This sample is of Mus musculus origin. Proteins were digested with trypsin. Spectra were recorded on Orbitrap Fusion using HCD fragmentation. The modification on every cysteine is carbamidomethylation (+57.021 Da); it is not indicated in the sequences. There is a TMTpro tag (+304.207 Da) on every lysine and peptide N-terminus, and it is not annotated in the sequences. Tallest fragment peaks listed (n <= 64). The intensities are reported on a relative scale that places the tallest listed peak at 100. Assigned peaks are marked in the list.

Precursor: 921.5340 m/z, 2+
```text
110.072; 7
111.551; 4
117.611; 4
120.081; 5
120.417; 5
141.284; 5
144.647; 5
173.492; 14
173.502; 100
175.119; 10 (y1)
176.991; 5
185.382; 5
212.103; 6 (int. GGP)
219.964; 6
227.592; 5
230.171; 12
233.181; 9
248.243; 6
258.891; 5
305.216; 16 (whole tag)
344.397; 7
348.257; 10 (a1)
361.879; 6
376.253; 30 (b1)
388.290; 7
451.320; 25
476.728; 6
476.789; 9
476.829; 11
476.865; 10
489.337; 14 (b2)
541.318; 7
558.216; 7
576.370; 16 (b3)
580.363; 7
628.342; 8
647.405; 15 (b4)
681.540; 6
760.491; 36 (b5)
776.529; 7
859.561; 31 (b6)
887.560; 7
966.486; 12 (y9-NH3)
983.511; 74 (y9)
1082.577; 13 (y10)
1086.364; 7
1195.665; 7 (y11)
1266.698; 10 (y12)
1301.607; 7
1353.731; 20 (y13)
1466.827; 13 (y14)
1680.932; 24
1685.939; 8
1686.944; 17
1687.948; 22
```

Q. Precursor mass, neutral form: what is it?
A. Neutral mass = 2 × (m/z − 1.00728) = 1841.053 Da.

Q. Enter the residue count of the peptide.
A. The peptide is 15 residues long.

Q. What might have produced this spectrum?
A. AISALVPQGGPVLCR
Estimated confidence: 99%